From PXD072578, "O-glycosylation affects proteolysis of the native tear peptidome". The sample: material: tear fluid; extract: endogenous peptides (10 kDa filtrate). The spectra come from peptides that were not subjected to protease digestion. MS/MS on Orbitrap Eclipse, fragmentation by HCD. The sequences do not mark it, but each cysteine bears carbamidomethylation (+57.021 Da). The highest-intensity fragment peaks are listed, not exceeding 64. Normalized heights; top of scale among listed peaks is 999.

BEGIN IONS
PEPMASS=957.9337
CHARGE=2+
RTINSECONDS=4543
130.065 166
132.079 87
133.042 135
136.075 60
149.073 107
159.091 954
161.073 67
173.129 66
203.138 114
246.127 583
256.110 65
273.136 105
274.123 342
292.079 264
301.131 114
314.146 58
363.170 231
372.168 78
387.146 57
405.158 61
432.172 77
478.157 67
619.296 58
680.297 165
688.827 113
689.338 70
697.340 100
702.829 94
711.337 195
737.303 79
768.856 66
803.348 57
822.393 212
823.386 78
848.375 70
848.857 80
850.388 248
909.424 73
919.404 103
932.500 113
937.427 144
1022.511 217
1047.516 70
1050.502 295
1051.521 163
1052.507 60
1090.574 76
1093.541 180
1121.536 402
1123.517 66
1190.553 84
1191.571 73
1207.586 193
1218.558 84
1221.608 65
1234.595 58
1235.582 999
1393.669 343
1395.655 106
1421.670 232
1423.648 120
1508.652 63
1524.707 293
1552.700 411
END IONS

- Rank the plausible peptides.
  GMDGYRGISLANWMCLA (0.90) / GMDGYGRISLANWMCLA (0.05)
Two adjacent residues could be the other way round.

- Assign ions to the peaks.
  1235.582 is b12, 159.091 is W immonium, 246.127 is int. CL-28, 1552.700 is b14, 1121.536 is b11, 1393.669 is a13, 274.123 is int. CL, 1050.502 is b10, 1524.707 is a14, 292.079 is int. MC, 850.388 is b8, 1421.670 is b13, 363.170 is y3, 1022.511 is a10, 822.393 is a8, 711.337 is b13^2, 1207.586 is a12, 1093.541 is a11, 680.297 is y5, 937.427 is b9, 133.042 is C(cam) immonium, 301.131 is int. NW, 203.138 is y2, 273.136 is int. NW-28, 919.404 is b9-18, 702.829 is b13-17^2, 1218.558 is b12-17, 737.303 is b7, 372.168 is int. ANW, 432.172 is int. NWM, 909.424 is a9, 478.157 is int. WMC, 161.073 is a2, 136.075 is Y immonium